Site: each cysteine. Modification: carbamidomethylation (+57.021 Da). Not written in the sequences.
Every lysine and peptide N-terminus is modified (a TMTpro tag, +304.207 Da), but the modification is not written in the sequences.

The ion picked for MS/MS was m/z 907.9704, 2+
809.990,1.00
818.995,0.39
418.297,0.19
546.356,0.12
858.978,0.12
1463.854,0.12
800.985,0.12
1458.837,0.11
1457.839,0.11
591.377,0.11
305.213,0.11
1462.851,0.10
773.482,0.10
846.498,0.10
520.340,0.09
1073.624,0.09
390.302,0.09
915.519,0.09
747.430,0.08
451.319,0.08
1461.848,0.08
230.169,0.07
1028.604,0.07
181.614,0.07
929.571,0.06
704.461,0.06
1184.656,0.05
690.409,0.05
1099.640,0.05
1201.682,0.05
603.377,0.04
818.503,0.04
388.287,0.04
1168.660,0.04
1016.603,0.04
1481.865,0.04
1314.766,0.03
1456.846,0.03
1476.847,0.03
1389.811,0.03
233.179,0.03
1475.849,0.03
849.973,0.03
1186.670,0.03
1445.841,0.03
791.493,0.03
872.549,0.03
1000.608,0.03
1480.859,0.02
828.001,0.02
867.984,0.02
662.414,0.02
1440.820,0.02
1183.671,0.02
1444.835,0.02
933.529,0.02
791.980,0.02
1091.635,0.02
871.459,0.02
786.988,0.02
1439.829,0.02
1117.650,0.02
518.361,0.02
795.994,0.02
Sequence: LQGSGVS(+79.97)LAS(+79.97)K
Confidence: very high, 99%
Other possibilities: none in contention
Modified residues: phosphorylation on S7 and phosphorylation on S10
Monoisotopic mass: 1813.9237 Da
Error: +1.4 ppm
Bond coverage: 7 of 10
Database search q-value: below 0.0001
From protein: Neuroblast differentiation-associated protein AHNAK (AHNAK, Q09666)
Order not fixed by the main ion series: S7-S10
Peak annotations: 451.32: y1, 418.30: b1, 546.36: b2, 603.38: b3, 690.41: b4, 747.43: b5, 846.50: b6, 520.34: y2-H3PO4, 591.38: y3-H3PO4, 704.46: y4-H3PO4, 871.46: y5-H3PO4, 915.52: b7-H3PO4, 1028.60: b8-H3PO4, 1099.64: b9-H3PO4, 390.30: a1, 518.36: a2, 662.41: a4, 818.50: a6, 858.98: p-H3PO4^2+, 305.21: intact tag

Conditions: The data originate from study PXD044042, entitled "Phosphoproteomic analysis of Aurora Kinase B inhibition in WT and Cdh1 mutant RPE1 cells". Sample organism: Homo sapiens. Sample details: strain: RPE1; material: cells; tmt mix: wild type and Cdh1 mutant, barasertib and untreated. The sample was digested using trypsin. Instrument = Orbitrap Eclipse; fragmentation = HCD.